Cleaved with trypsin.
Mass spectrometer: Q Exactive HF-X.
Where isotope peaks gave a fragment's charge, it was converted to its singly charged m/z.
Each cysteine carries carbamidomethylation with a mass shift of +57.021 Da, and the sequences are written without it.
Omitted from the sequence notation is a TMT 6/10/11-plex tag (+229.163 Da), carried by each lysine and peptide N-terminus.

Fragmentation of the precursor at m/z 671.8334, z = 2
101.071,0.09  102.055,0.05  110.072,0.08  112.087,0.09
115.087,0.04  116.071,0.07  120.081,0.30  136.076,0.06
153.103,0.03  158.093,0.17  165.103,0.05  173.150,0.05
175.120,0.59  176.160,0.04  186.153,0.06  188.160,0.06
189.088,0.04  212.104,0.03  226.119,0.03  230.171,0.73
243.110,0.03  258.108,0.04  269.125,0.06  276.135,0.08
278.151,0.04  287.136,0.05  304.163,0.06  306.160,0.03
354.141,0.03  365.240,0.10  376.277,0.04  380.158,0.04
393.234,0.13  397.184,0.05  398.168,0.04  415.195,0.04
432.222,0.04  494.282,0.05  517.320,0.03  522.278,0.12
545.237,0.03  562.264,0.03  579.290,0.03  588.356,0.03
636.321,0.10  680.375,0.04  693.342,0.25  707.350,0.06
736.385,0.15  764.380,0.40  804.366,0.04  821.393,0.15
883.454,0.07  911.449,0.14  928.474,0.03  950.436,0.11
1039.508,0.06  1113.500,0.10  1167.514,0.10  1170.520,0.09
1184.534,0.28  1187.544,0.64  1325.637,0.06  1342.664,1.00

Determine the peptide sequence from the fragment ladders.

Precursor m/z 671.8334, charge 2+, neutral mass 1341.652 Da.

Reading the y ions from the C-terminus, with water plus a proton (19.018) as the start:
y1 175.120: +156.102 = R
y2 304.163: +129.043 = E
y3 432.222: +128.059 = Q
y4 579.290: +147.068 = F
y 707.350: +128.060 = a gap (could be Q, or A + G, in either order)
y 821.393: +114.043 = N
y 950.436: +129.043 = E
What remains between the final y ion and the whole peptide (MH+)? 392.22 = Y with the terminal +229.16

b series, N-terminal end first, starting from the mass of a proton (1.007):
b1 393.234: +392.227 = Y with the terminal +229.16
b2 522.278: +129.044 = E
b3 636.321: +114.043 = N
b4 693.342: +57.021 = G
b5 764.380: +71.038 = A
b6 911.449: +147.069 = F
b7 1039.508: +128.059 = Q
Between the last b ion and the whole peptide (MH+ - H2O): 285.14 = a gap (could be E + R, or V + W, in either order)

The peptide YENGAFQER is the match, with a theoretical mass of 1341.652 Da.

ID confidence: 99%
What each peak is: Q immonium at 101.071, E immonium at 102.055, R-NH3 immonium at 112.087, F immonium at 120.081, Y immonium at 136.076, y1-NH3 at 158.093, y1 at 175.120, cleaved tag at 230.171, int(NGA) at 243.110, int(GAF) at 276.135, y2-NH3 at 287.136, y2 at 304.163, a1 at 365.240, b1 at 393.234, y3-NH3 at 415.195, y3 at 432.222, a2 at 494.282, b2 at 522.278, y4-NH3 at 562.264, y4 at 579.290, b3 at 636.321, b4 at 693.342, y6 at 707.350, a5 at 736.385, b5 at 764.380, y7-NH3 at 804.366, y7 at 821.393, a6 at 883.454, b6 at 911.449, y8 at 950.436, b7 at 1039.508, p at 1342.664